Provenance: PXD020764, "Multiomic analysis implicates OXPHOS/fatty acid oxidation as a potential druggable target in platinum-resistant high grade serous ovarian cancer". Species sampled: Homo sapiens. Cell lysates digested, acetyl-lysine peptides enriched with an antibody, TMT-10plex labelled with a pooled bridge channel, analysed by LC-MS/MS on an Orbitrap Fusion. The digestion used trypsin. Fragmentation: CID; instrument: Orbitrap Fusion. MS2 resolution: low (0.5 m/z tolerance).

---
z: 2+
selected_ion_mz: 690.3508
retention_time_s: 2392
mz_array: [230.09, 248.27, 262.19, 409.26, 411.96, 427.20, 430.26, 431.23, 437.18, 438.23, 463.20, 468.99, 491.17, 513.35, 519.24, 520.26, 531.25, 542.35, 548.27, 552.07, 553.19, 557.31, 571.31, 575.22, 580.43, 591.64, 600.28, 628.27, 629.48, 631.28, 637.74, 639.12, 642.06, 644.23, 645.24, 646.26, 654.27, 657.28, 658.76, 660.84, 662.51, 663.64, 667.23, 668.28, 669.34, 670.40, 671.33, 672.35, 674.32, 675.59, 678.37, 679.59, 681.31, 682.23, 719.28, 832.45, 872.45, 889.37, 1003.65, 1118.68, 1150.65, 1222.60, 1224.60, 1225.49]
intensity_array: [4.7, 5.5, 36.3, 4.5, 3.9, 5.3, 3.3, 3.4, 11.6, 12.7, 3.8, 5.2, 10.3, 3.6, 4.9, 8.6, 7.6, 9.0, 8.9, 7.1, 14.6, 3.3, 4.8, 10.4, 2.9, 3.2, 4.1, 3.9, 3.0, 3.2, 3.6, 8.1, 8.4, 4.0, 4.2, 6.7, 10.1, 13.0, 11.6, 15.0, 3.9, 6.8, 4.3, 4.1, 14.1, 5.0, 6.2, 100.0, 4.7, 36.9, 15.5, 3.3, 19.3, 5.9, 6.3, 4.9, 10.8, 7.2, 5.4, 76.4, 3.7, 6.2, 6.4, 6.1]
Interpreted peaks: b9 at 1118.68 | y2 at 262.19 | precursor-H2O++ at 681.31 | y5 at 678.37 | b7 at 872.45 | b3 at 491.17 | b4 at 548.27 | a4 at 520.26 | y8 at 889.37 | b8 at 1003.65 | y7 at 832.45 | a6 at 674.32 | b5 at 645.24 | a3 at 463.20
Potential peptides:
1. [+229.1629]-GGFGPGK[+42.0106]MDSR (prob. 0.99)
Modifications: a TMT 6/10/11-plex tag on the N-terminus and acetylation on K7; Monoisotopic mass: 1378.6866 Da; Precursor mass error: +0.3 ppm; Bond coverage: 7 of 10; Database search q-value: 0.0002